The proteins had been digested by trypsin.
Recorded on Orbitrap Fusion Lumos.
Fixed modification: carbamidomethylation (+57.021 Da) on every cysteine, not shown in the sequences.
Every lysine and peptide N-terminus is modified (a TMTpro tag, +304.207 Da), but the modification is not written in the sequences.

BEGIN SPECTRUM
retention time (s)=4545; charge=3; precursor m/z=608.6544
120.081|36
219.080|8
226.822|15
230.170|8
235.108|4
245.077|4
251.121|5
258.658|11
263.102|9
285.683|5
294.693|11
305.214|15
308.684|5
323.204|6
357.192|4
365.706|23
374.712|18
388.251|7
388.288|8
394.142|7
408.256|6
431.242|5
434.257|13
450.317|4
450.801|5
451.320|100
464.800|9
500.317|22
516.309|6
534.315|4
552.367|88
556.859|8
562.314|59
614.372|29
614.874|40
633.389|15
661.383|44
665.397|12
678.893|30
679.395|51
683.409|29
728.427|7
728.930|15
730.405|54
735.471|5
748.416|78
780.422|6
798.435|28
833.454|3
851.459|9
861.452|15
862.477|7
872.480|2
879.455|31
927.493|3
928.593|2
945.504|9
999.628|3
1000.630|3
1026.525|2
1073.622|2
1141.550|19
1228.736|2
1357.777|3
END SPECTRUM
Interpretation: T[Formyl]QVSMFDMTK
Probability: 0.85
Next best: TQVS[Formyl]MFDMTK (0.05)
Formula: C67[13C]14H132N14[15N]4O24S2
Calculated monoisotopic mass: 1822.9454 Da
Precursor mass error: -2.2 ppm
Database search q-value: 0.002
Protein's organism: Bdellovibrio bacteriovorus
Observed mass: 1822.941 Da
Interpreted peaks for the leading candidate: [(120.081, "immonium F"), (219.080, "int(SM)"), (235.108, "int(FD-28)"), (263.102, "int(FD)"), (305.214, "cleaved tag"), (394.142, "int(MFD)"), (434.257, "b1"), (451.320, "y1"), (534.315, "a2"), (552.367, "y2"), (562.314, "b2"), (633.389, "a3"), (661.383, "b3"), (665.397, "y3-18"), (683.409, "y3"), (730.405, "b4-18"), (748.416, "b4"), (780.422, "y4-18"), (798.435, "y4"), (851.459, "a5"), (861.452, "b5-18"), (879.455, "b5"), (927.493, "y5-18"), (945.504, "y5"), (1026.525, "b6"), (1141.550, "b7")]